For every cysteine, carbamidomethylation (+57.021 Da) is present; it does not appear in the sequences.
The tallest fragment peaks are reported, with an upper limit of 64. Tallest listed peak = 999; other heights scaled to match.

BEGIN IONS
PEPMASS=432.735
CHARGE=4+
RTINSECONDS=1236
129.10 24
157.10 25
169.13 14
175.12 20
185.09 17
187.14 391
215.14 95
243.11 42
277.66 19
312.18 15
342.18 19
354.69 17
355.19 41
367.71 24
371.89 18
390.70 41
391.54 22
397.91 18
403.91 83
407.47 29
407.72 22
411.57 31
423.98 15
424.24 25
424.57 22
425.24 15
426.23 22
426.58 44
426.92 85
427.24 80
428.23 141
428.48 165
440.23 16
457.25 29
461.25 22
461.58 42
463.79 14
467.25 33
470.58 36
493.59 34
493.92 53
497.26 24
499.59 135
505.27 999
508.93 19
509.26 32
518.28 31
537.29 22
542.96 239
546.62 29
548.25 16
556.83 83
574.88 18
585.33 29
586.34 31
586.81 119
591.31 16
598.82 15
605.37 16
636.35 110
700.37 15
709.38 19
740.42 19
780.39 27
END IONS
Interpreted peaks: 175.12 -> y1 +R; 312.18 -> y2 +H; 440.23 -> y3 +Q; 497.26 -> y4 +G; 780.39 -> y6 +PW; 390.70 -> y6^2+; 518.28 -> y8^2+ +RV; 586.81 -> y9^2+ +H; 391.54 -> y9^3+; 636.35 -> y10^2+ +V; 424.57 -> y10^3+; 700.37 -> y11^2+ +Q; 467.25 -> y11^3+; 505.27 -> y12^3+ +N; 542.96 -> y13^3+ +L; 407.47 -> y13^4+; 215.14 -> b2 +TL; 425.24 -> b7^2+; 187.14 -> a2; 428.23 -> precursor-H2O^4+; 428.48 -> precursor-NH3^4+; 243.11 -> int. NQ; 342.18 -> int. NQV; 407.72 -> y13^4+ 13C
Peptide call: TLNQVHRVPWGQHR, 99%
Mods: none
Share of listed intensity explained: 67%
Measured neutral mass: 1726.911 Da

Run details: Recorded for this sample: run type: standard. The method of fragmentation was HCD. No biological sample was used; the peptides were synthesised.